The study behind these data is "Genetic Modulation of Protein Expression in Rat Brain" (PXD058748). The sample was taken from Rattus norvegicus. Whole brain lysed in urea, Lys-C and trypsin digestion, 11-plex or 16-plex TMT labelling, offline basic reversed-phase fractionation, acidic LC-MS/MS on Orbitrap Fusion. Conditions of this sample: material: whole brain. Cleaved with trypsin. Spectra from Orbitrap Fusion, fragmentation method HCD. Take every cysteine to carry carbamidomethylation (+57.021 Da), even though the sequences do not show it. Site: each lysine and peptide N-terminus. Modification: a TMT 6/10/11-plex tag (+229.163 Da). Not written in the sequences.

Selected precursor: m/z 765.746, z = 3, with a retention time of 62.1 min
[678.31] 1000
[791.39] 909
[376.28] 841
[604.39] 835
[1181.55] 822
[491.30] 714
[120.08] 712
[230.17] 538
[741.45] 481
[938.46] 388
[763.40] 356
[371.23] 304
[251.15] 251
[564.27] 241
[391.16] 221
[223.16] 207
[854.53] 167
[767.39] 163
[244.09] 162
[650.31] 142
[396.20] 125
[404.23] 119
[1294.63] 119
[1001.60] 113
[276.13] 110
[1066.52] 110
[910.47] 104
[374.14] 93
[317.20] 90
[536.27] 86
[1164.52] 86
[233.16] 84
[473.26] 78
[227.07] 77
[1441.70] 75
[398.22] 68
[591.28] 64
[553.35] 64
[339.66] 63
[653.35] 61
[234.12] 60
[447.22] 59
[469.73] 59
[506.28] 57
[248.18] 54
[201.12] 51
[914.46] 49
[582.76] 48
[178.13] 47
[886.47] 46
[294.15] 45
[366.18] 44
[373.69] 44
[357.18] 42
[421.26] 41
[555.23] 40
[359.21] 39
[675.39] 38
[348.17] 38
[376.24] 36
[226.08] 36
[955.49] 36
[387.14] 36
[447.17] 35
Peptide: SSCNLFQDIFLHLDK, 0.99
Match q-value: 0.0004
Marked peaks:
120.08 → imm. F
223.16 → int LH-28
230.17 → tag ion
244.09 → int QD
251.15 → int LH
276.13 → int FQ
317.20 → b1
357.18 → int QDI
366.18 → int HLD
371.23 → y4^2+
376.24 → a2
376.28 → y1
391.16 → int FQD
398.22 → int FLH
404.23 → b2
491.30 → y2
536.27 → a3
564.27 → b3
604.39 → y3
650.31 → a4
678.31 → b4
741.45 → y4
763.40 → a5
791.39 → b5
854.53 → y5
910.47 → a6
938.46 → b6
1001.60 → y6
1066.52 → b7
1164.52 → b8-17
1181.55 → b8
1294.63 → b9
1441.70 → b10